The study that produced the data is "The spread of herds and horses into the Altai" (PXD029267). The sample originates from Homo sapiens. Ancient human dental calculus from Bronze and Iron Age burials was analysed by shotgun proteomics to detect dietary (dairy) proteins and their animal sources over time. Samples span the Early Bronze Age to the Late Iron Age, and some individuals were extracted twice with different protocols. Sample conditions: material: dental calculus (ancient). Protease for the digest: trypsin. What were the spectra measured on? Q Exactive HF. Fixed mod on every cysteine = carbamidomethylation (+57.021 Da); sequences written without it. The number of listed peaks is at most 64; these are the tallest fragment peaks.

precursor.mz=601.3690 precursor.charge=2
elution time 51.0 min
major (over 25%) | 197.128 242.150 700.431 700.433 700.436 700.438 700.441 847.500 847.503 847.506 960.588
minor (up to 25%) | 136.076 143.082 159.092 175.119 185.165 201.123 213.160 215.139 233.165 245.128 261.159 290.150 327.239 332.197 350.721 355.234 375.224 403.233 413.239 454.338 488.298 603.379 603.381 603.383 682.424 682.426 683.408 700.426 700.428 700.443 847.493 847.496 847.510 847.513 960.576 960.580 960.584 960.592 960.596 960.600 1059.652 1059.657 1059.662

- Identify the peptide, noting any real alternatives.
  #1 AAVLFPTTLIR [0.99]

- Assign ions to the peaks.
  b2 (143.082) | y1 (175.119) | b3 (242.150) | a4 (327.239) | y6++ (350.721) | b4 (355.234) | internal-PTTL (413.239) | y5 (603.383) | y6-H2O (682.424) | y6-NH3 (683.408) | y6 (700.436) | y7 (847.503) | y8 (960.588) | y9 (1059.657)

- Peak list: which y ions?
  y1, y5, y6, y7, y8 and y9.

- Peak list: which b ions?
  b2, b3 and b4.

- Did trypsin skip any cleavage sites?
  No.